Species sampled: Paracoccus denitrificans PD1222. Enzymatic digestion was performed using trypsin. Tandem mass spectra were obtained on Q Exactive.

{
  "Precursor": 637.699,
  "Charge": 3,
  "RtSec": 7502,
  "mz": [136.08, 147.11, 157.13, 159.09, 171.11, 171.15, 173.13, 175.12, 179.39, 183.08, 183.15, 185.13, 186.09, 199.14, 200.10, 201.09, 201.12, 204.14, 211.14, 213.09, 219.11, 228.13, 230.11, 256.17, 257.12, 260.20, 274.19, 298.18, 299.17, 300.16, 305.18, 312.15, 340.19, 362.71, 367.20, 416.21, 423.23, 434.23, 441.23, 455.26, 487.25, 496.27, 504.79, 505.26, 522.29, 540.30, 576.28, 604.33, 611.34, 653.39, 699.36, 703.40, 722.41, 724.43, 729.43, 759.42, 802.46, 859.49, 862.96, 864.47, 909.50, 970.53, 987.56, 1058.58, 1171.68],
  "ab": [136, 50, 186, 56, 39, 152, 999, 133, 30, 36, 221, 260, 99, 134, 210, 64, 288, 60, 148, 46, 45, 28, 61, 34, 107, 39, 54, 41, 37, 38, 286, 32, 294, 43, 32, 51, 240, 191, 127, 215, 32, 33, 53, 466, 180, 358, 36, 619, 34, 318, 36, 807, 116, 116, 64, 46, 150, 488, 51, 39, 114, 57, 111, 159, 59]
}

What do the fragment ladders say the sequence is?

The precursor sits at m/z 637.699 with charge 3+, so the neutral mass is 1910.075 Da.

Beginning at water plus a proton (19.018), read the y ions from the C-terminus:
y1 147.11: +128.09 = K
y2 204.14: +57.03 = G
y3 305.18: +101.04 = T
y4 434.23: +129.05 = E
y5 505.26: +71.03 = A
y6 604.33: +99.07 = V
y7 703.40: +99.07 = V
y8 802.46: +99.06 = V
y9 859.49: +57.03 = G
y10 987.56: +128.07 = Q
y11 1058.58: +71.02 = A
y12 1171.68: +113.10 = L/I
Taking the last y ion from MH+ leaves 739.40 = a gap (residues unknown)

b ladder (N-terminus first), start = proton (1.007):
b2 201.12: +200.11 = a gap that may be L/I + S, or T + V (this step gives no order)
b3 298.18: +97.06 = P
b5 540.30: +242.12 = a gap that may be E + L/I, or K + N, or N + Q (this step gives no order)

Given the precursor mass, the b ion at 540.30 and the y ion at 1171.68 break bonds that are 200.11 apart: a gap that may be L/I + S, or T + V (this step gives no order)

Sequence with mass gaps: [200.11]P[242.12][200.11]LAQGVVVAETGK. L = Leu or Ile.

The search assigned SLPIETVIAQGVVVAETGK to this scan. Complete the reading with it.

The gap of 200.11 is SL, calculated 200.116.
The gap of 242.12 is IE, calculated 242.127.
The gap of 200.11 is TV, calculated 200.116.
The whole peptide comes to 1910.072 Da, against 1910.075 measured.

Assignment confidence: secure, 99%
Peaks accounted for: 147.11 y1 | 157.13 IA-CO internal | 171.11 VA internal | 171.15 VV-CO internal | 173.13 a2 | 183.08 AE-H2O internal | 183.15 LP-CO internal | 185.13 IA internal | 186.09 QG internal | 199.14 VV internal | 200.10 AQ internal | 201.09 AE internal | 201.12 b2 | 204.14 y2 | 211.14 LP internal | 256.17 GVV internal | 257.12 AQG internal | 298.18 b3 | 300.16 VAE internal | 305.18 y3 | 340.19 PIE internal | 416.21 y4-H2O | 434.23 y4 | 441.23 PIET internal | 487.25 y5-H2O | 505.26 y5 | 522.29 b5-H2O | 540.30 b5 | 604.33 y6 | 653.39 PIETVI internal | 703.40 y7 | 722.41 b7-H2O | 802.46 y8 | 859.49 y9 | 970.53 y10-NH3 | 987.56 y10 | 1058.58 y11 | 1171.68 y12